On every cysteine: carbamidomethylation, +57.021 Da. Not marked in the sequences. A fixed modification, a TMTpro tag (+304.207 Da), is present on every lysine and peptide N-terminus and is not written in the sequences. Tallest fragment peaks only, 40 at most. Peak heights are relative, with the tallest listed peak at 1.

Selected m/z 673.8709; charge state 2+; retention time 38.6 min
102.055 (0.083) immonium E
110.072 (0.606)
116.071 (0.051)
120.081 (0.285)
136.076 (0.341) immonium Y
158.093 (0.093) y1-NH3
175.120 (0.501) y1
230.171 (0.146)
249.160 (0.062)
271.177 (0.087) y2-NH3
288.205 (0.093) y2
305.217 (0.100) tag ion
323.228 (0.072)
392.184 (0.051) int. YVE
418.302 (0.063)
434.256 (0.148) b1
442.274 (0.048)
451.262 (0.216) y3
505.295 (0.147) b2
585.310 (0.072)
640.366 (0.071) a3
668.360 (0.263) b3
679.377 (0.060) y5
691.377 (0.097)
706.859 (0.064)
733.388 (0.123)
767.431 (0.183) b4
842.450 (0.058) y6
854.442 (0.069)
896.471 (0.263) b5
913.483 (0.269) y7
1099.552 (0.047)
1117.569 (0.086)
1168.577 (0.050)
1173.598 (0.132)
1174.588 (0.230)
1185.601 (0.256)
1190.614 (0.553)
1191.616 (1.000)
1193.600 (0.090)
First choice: EAYVEYLR [very strong]
Mods: only the fixed ones
Elemental formula: C56[13C]7H96N12[15N]2O18
Precursor mass error: +5.2 ppm
Bonds covered: 7 of 7
Organism: Mus musculus
Measured neutral mass: 1345.727 Da

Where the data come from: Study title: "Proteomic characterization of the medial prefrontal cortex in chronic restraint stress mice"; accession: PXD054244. Sample origin: Mus musculus. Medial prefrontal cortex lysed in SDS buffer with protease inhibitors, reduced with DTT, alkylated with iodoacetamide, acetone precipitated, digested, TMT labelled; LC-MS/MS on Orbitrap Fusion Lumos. Conditions of this sample: material: medial prefrontal cortex. The proteins were cleaved with trypsin. MS used: Orbitrap Fusion Lumos.